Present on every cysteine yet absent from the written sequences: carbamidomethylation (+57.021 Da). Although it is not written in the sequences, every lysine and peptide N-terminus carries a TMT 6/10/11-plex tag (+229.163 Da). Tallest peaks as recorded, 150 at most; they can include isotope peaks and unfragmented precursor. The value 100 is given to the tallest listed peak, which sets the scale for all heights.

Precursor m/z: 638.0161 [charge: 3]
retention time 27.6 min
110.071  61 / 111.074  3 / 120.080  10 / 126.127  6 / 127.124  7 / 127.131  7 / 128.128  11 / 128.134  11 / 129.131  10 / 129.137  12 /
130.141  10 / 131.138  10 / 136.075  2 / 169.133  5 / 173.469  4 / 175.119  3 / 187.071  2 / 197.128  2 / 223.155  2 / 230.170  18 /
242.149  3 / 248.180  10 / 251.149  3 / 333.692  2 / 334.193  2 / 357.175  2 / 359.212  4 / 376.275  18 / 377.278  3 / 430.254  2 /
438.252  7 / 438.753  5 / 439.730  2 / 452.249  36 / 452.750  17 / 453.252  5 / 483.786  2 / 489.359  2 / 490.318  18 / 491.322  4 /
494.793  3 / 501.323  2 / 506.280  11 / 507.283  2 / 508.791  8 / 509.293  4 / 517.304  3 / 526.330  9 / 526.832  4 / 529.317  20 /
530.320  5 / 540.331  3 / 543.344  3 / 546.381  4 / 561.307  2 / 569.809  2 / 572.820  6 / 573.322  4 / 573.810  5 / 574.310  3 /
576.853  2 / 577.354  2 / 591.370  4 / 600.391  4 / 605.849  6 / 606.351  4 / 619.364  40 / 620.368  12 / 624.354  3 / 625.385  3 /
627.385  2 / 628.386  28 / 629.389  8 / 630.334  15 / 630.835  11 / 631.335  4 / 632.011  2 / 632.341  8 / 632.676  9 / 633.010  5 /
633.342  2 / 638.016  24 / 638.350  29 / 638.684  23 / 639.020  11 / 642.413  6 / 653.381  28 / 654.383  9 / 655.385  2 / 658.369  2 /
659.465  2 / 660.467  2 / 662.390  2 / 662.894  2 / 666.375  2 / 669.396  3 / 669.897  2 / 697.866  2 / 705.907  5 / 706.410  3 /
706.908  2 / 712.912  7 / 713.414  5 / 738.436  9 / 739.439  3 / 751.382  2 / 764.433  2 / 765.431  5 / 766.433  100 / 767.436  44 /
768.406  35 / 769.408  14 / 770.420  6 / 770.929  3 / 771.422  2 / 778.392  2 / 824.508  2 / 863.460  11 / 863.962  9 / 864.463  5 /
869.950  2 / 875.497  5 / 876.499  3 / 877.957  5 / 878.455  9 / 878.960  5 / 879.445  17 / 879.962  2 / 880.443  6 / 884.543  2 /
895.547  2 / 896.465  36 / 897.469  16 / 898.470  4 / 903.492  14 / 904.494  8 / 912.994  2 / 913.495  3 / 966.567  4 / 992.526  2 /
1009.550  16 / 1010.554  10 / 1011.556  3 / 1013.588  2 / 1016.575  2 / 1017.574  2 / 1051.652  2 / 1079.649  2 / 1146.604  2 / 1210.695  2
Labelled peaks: 376.275 y1 | 490.318 y2 | 653.381 y3 | 768.406 y4 | 896.465 y5 | 1009.550 y6 | 1146.604 y7 | 573.810 y7++ | 359.212 b1 | 506.280 b2 | 619.364 b3 | 766.433 b4 | 903.492 b5 | 452.249 b5++ | 1016.575 b6 | 508.791 b6++ | 572.820 b7++ | 630.334 b8++ | 751.382 y4-NH3 | 878.455 y5-H2O | 879.445 y5-NH3 | 439.730 y5-H2O++ | 992.526 y6-NH3 | 591.370 a3 | 738.436 a4 | 875.497 a5 | 632.011 precursor-H2O+++ | 632.341 precursor-NH3+++ | 638.016 precursor+++ | 223.155 HL-CO internal | 242.149 LQ internal | 251.149 HL internal | 357.175 LQD internal | 110.071 imm. H | 120.080 imm. F | 136.075 imm. Y | 230.170 tag ion | 126.127 tag reporter | 127.124 tag reporter | 127.131 tag reporter | 128.128 tag reporter | 128.134 tag reporter | 129.131 tag reporter | 129.137 tag reporter | 130.141 tag reporter | 131.138 tag reporter | 111.074 imm. H iso1 | 377.278 y1 iso1 | 452.750 b5++ iso1 | 453.252 b5++ iso2 | 491.322 y2 iso1 | 507.283 b2 iso1 | 509.293 b6++ iso1 | 573.322 b7++ iso1 | 574.310 y7++ iso1 | 620.368 b3 iso1 | 630.835 b8++ iso1 | 631.335 b8++ iso2 | 632.676 precursor-NH3+++ iso1 | 633.010 precursor-NH3+++ iso2 | 633.342 precursor-NH3+++ iso3 | 638.350 precursor+++ iso1 | 638.684 precursor+++ iso2 | 639.020 precursor+++ iso3 | 654.383 y3 iso1 | 655.385 y3 iso2 | 739.439 a4 iso1 | 767.436 b4 iso1 | 769.408 y4 iso1 | 876.499 a5 iso1 | 880.443 y5-NH3 iso1 | 897.469 y5 iso1 | 898.470 y5 iso2 | 904.494 b5 iso1 | 1010.554 y6 iso1 | 1011.556 y6 iso2 | 1017.574 b6 iso1
Assignment: EFLFHLQDYNK (very high, 99%)
Elemental formula: C85[13C]8H136N18[15N]2O23
Theoretical neutral mass: 1911.0296 Da
Matched intensity: 76%
Bonds covered: 10 of 10
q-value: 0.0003
Protein match: Mitochondrial carrier protein (CTHT_0007260, G0RYM9)
Protein's organism: Chaetomium thermophilum
Neutral mass: 1911.026 Da
Order not fixed by the main ion series: none

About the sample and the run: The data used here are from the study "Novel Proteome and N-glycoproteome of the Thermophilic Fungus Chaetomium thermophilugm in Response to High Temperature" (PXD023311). The biological source of the sample is Thermochaetoides thermophila. The sample: strain: CGMCC 3.17990; material: mycelium; medium: CCM medium; time: 3 days growth; temperature: 30, 50 and 55 °C mixed in one TMT set; fraction: 11. The protein sample was treated with trypsin for digestion. Instrument and fragmentation method: Q Exactive Plus, HCD.